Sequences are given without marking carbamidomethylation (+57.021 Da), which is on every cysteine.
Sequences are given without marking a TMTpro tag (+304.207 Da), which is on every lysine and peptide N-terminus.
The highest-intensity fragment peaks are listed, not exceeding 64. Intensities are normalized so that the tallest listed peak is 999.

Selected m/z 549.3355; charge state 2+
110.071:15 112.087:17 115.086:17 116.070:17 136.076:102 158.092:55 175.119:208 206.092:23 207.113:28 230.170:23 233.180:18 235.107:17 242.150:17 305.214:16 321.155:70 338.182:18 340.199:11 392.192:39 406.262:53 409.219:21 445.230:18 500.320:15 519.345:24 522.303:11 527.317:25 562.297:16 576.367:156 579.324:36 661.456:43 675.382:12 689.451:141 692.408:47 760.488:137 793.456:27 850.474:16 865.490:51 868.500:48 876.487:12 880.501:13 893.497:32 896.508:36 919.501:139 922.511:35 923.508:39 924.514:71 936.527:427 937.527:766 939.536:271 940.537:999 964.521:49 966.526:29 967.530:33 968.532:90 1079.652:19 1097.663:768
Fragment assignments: 175.119 [y1 +R], 338.182 [y2 +Y], 409.219 [y3 +A], 522.303 [y4 +I], 579.324 [y5 +G], 692.408 [y6 +I], 406.262 [b1 +T], 519.345 [b2 +I], 576.367 [b3 +G], 689.451 [b4 +I], 760.488 [b5 +A], 158.092 [y1-NH3], 321.155 [y2-NH3], 392.192 [y3-NH3], 562.297 [y5-NH3], 675.382 [y6-NH3], 661.456 [a4], 1097.663 [precursor], 242.150 [internal-GIA], 112.087 [R-NH3 immonium], 136.076 [Y immonium], 305.214 [intact tag]
Proposed peptide: TIGIAYR - 0.99
PTMs: only the fixed ones
Calculated mass: 1096.6565 Da
Error: -0.1 ppm
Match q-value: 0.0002
Measured neutral mass: 1096.656 Da
Residues the ladder does not order: none

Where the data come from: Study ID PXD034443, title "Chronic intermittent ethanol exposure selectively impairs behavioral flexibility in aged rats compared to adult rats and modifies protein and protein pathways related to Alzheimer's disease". The sample is from Rattus norvegicus. Sample conditions: material: hippocampus; time: aged (70 weeks old at start); tmt mix: ethanol gavage and water gavage rats; fraction: 10. Protease used: trypsin. Measured on Q Exactive HF.